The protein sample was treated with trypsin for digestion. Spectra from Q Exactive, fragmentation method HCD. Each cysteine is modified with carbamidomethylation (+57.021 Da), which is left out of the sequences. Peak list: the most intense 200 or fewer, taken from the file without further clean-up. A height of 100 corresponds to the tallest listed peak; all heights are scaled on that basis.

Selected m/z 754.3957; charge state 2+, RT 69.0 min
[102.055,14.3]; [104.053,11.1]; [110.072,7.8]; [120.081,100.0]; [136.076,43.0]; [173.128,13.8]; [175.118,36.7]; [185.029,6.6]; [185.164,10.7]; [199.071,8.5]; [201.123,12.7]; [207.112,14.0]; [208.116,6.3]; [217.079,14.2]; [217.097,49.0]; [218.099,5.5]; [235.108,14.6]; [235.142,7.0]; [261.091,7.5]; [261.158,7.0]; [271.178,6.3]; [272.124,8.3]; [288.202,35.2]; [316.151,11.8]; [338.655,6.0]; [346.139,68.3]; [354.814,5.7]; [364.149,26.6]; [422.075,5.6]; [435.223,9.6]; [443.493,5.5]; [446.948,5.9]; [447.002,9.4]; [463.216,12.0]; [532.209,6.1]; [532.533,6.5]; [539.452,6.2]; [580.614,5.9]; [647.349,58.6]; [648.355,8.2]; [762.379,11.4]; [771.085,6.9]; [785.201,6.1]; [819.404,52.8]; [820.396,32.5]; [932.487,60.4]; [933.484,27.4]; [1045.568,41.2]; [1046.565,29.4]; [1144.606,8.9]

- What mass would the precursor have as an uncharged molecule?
  That works out to 1506.777 Da: (m/z − 1.00728) × 2.

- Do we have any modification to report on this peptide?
  No, none.

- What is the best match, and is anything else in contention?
  - FSEVILGDVMEIR (prob. 0.99)

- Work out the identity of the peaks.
    175.118 y1
  288.202 y2
  647.349 y5
  762.379 y6
  819.404 y7
  932.487 y8
  1045.568 y9
  235.108 b2
  364.149 b3
  463.216 b4
  271.178 y2-NH3
  217.097 b2-H2O
  346.139 b3-H2O
  207.112 a2
  435.223 a4
  199.071 internal-SE-H2O
  217.079 internal-SE
  261.091 internal-ME
  272.124 internal-GDV
  316.151 internal-SEV
  102.055 immonium E
  104.053 immonium M
  120.081 immonium F
  218.099 b2-H2O 13C
  648.355 y5 13C
  933.484 y8 13C
  1046.565 y9 13C

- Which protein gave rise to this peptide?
  Potassium-transporting ATPase alpha chain 2 (ATP12A, P54707), residues 474 to 486.

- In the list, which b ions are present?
  b2, b3 and b4.

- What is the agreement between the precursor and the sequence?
  Theory gives m/z 754.3949; the error is then +1.1 ppm.